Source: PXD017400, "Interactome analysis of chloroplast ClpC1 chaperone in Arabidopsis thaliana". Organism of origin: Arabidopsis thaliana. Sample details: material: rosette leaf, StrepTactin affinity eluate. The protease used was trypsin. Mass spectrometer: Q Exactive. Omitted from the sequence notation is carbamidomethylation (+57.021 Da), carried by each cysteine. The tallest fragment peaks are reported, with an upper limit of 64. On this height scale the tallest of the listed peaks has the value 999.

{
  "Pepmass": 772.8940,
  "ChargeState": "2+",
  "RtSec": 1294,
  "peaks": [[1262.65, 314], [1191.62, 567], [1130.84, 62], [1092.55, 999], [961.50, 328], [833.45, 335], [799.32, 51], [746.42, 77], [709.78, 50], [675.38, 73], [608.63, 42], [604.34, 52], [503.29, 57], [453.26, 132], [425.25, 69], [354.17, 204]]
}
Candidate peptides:
1. GGPAAVMQSAATTNIR (prob. 0.99)
Modifications: none; Formula: C63H109N21O22S; Calculated monoisotopic mass: 1543.7777 Da; Precursor error: -2.7 ppm; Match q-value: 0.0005; Neutral mass: 1543.773 Da; Order not shown by the fragments: G1-A4, T13-R16
Annotated peaks: 503.29 y4; 604.34 y5 +T; 675.38 y6 +A; 746.42 y7 +A; 833.45 y8 +S; 961.50 y9 +Q; 1092.55 y10 +M; 1191.62 y11 +V; 1262.65 y12 +A; 354.17 b5